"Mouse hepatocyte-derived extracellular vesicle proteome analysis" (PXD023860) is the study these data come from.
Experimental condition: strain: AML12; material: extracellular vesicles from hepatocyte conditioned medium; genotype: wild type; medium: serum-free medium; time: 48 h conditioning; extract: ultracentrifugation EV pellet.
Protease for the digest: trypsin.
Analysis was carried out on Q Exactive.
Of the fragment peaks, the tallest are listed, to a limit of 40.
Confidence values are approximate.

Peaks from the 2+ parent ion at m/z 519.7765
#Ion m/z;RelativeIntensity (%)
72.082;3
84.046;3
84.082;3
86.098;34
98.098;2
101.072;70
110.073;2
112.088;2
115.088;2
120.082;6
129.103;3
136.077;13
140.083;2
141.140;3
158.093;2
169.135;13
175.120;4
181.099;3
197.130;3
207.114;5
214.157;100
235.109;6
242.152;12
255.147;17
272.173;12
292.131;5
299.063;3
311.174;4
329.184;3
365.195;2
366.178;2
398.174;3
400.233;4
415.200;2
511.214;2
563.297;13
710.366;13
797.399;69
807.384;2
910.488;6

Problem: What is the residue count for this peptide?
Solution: It contains 8 residues.

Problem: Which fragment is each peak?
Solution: y(1) +R 175.120, y(2) +P 272.173, y(3) +Q 400.233, y(4) +Y 563.297, y(5) +F 710.366, y(6) +S 797.399, y(7) +L 910.488, b(2) +[Carbamidomethyl]-AL 242.152, b(3) +S 329.184, y(1)-NH3 158.093, y(2)-NH3 255.147, b(3)-H2O 311.174, a(1) 101.072, a(2) 214.157, internal SF-CO 207.114, internal SF 235.109, internal YQ 292.131, internal SFY 398.174, imm(Q-NH3) 84.046, imm(L/I) 86.098, imm(R-NH3) 112.088, imm(F) 120.082, imm(Y) 136.077

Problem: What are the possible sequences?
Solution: [Carbamidomethyl]-ALSFYQPR
Confidence: fairly confident

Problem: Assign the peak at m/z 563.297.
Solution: m/z 563.297: y(4), the last 4 residues (YQPR), charge 1+.

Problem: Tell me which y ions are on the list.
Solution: y1, y2, y3, y4, y5, y6 and y7.